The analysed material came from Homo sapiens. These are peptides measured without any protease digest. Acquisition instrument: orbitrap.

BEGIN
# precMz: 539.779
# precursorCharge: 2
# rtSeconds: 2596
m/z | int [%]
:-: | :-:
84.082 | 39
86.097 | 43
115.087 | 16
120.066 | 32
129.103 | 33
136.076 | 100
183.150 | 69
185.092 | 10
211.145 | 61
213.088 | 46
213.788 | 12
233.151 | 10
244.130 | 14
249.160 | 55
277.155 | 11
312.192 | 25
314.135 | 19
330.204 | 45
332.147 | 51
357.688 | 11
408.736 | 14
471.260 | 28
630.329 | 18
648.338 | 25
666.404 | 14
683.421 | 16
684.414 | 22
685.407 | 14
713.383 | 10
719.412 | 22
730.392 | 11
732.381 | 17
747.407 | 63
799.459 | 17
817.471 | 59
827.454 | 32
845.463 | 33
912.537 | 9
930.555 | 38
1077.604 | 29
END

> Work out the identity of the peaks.
y1+ at 120.066, y3+ at 332.147, b2+ at 277.155, b5+ at 648.338, b6+ at 747.407, y3-H2O+ at 314.135, b5-H2O+ at 630.329, a2+ at 249.160, a6+ at 719.412, internal-DKQV at 471.260, immonium K-NH3 at 84.082, immonium L/I at 86.097, immonium Y at 136.076

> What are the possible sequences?
YLDKQVPDT - 95%

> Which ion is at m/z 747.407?
Identity of m/z 747.407: b6+ - the first 6 residues (YLDKQV), charge 1+.

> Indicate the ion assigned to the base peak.
m/z 136.076 is assigned as immonium Y, that is, the immonium ion of tyrosine.

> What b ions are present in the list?
b2, b5 and b6.